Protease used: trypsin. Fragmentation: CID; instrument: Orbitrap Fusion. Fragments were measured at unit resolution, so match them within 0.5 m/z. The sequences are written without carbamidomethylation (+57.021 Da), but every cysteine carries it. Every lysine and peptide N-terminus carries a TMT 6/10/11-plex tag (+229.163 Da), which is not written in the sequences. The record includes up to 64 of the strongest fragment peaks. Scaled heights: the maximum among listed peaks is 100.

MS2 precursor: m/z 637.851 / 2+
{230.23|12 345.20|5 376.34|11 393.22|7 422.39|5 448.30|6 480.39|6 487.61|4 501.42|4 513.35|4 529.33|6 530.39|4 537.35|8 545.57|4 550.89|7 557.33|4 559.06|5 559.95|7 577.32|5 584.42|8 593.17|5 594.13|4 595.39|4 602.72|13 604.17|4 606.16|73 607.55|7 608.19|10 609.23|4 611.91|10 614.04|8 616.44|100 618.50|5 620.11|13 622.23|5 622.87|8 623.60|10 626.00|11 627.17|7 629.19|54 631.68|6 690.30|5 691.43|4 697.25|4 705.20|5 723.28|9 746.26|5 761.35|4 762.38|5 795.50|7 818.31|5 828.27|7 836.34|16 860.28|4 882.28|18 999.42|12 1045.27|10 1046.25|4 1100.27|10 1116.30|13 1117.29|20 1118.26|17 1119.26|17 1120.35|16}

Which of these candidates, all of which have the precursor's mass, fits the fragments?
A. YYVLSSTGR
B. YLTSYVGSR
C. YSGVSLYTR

Candidate C, YSGVSLYTR. The b and y ions that match come to 4 for A, 4 for B and 9 for C.

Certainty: secure, 99%
Ions assigned: {"precursor-H2O++": 629.19, "y8": 882.28, "b6": 836.34, "b7": 999.42, "a4": 608.19, "b8": 1100.27, "b5": 723.28, "b3": 537.35, "b1": 393.22, "b6-H2O": 818.31, "y5-NH3": 622.23, "b5-H2O": 705.20}